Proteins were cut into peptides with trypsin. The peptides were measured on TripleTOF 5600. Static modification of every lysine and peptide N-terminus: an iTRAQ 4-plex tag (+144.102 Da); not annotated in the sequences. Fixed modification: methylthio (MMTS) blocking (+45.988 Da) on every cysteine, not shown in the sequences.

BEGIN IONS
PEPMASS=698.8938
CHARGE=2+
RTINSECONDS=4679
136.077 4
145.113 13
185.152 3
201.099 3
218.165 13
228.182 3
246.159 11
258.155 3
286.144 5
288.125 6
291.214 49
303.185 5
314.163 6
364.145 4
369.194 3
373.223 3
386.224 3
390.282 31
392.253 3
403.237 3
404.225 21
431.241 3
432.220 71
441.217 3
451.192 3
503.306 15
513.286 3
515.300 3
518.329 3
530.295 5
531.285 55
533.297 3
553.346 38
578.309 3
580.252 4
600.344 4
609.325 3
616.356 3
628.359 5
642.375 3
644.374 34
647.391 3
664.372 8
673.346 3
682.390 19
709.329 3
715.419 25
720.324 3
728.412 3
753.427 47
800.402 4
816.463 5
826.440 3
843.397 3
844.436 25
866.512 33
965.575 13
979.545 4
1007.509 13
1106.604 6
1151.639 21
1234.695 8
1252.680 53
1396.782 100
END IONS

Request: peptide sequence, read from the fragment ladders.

Converting the precursor at m/z 698.8938 (2+) to neutral mass gives 1395.773 Da.

Reading the y ions from the C-terminus, with water plus a proton (19.018) as the start:
y1 291.214: +272.196 = K(+144.10)
y2 390.282: +99.068 = V
y3 553.346: +163.064 = Y
y4 682.390: +129.044 = E
y5 753.427: +71.037 = A
y6 866.512: +113.085 = L/I
y7 965.575: +99.063 = V
y 1151.639: +186.064 = a gap that may be W, or A + D, or E + G (this step gives no order)
MH+ minus the last y ion: 245.14 = T with the terminal +144.10

Take a proton (1.007) as the start and read the b series from the N-terminus:
b1 246.159: +245.152 = T with the terminal +144.10
b 432.220: +186.061 = a gap that may be W, or A + D, or E + G (this step gives no order)
b 531.285: +99.065 = V
b 644.374: +113.089 = L/I
b 715.419: +71.045 = A
b 1007.509: +292.090 = a gap that may be E + Y (this step gives no order)
Step from the final b ion to the whole peptide (MH+ - H2O): 371.26 = a gap that may be K(+144.10) + V (this step gives no order)

Result: T{186.061}VLAEYVK, incomplete where a mass is shown. I and L are not distinguished.

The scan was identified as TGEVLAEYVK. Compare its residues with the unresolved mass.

Gap 186.061 -> GE (186.064)
Its calculated mass is 1395.785 Da, and the precursor gives 1395.773.

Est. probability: 99%
Interpreted peaks:
ion	m/z
y1 +K	291.214
y2 +V	390.282
y3 +Y	553.346
y4 +E	682.390
y5 +A	753.427
y6 +L	866.512
y7 +V	965.575
y9 +GE	1151.639
b1 +T	246.159
b3 +GE	432.220
b4 +V	531.285
b5 +L	644.374
b6 +A	715.419
b8 +EY	1007.509
y4-18	664.372
b4-18	513.286
b7-18	826.440
a1	218.165
a3	404.225
p	1396.782
Imm-Y	136.077